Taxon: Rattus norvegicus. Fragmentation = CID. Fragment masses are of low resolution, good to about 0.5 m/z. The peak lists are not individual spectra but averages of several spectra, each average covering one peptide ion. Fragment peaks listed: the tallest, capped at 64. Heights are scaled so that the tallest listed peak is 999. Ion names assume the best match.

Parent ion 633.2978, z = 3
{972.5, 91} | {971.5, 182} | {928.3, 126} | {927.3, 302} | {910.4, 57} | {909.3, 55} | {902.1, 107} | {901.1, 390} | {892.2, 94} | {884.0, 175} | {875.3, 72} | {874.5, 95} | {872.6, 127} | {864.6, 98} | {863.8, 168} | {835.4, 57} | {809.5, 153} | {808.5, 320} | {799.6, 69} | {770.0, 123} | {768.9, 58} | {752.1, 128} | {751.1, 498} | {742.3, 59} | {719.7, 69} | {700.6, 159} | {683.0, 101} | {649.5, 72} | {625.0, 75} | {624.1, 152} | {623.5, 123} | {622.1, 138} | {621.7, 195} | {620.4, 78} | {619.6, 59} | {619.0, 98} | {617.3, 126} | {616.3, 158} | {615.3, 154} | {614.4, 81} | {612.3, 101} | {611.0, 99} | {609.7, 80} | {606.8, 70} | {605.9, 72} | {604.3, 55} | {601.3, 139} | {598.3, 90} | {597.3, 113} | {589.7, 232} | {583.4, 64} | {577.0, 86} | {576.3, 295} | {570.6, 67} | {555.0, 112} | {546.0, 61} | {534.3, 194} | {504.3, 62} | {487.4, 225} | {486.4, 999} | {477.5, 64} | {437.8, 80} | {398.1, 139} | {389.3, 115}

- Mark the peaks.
  534.3: y5+
389.3: y7++ +KD
874.5: y8+ +P
437.8: y8++
971.5: y9+ +P
486.4: y9++
555.0: y10++ +H
619.0: y11++ +Q
700.6: y12++ +Y
751.1: y13++ +T
808.5: y14++ +D
872.6: y15++ +Q
901.1: y16++ +G
398.1: b4+
927.3: b8+
683.0: b12++
770.0: b14++ +SS
928.3: b8+ isotope
972.5: y9+ isotope

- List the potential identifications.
  PGQDTYQHPPKDSSGQR (confidence 99%)

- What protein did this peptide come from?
  Aconitate hydratase, mitochondrial (Aco2, Q9ER34), residues 539 to 555.

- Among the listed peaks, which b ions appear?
  b4, b8, b12 and b14.

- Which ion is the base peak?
  You are looking at y9++ at m/z 486.4, which corresponds to the last 9 residues (PPKDSSGQR), charge 2+.